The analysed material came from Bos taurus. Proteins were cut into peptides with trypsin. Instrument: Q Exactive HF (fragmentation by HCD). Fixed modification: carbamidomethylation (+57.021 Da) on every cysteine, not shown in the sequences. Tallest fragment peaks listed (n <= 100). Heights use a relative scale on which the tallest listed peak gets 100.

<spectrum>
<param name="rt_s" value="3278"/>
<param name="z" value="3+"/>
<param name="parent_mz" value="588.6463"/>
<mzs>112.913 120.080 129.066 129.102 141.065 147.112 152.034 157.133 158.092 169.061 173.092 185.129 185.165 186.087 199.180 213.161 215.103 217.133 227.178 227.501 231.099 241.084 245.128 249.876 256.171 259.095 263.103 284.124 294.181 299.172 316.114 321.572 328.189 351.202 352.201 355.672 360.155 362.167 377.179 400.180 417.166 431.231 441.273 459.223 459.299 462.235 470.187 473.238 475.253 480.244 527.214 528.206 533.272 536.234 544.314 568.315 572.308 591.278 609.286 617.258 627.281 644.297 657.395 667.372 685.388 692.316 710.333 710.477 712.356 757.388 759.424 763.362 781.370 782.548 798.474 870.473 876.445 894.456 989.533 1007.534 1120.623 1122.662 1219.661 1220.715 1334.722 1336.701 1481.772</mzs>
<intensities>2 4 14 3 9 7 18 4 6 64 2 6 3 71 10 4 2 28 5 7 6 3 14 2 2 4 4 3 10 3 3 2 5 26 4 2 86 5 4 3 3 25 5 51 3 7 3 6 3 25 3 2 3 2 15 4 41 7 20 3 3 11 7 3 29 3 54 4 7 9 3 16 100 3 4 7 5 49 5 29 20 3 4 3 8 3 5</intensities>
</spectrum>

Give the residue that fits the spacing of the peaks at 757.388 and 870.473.
The gap equals 113.085 and corresponds to leucine or isoleucine (L/I), which has a residue mass of 113.084.

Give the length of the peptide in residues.
Length: 16 residues.

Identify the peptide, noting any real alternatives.
GQPFDVLLIATEEGFK [confident]

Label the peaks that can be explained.
ion	m/z
y7+	781.37
PFD internal	360.16
b2+	186.09
b2-NH3+	169.06
y6+	710.33
PFDV internal	459.22
y8+	894.46
PFDVL internal	572.31
PFDVLL internal	685.39
y9+	1007.53
PF-CO internal	217.13
y3+	351.20
y4+	480.24
y5+	609.29
y10+	1120.62
y7-H2O+	763.36
PF internal	245.13
b6+	644.30
y2+	294.18
b7+	757.39
y12+	1334.72
y1+	147.11
y4-H2O+	462.24
y5-H2O+	591.28
b8+	870.47
TE internal	231.10
IA internal	185.13
a2+	158.09
y8-H2O+	876.45
y9-H2O+	989.53
DVLL internal	441.27
DVL internal	328.19
y13+	1481.77
IA-CO internal	157.13
FD internal	263.10
imm F	120.08
VL internal	213.16
b6-NH3+	627.28
EEG internal	316.11
FDVL internal	475.25
y1-H2O+	129.10
y6-H2O+	692.32
VL-CO internal	185.17
AT internal	173.09
y6++	355.67
b5-NH3+	528.21
DV internal	215.10

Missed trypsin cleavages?
The peptide contains none.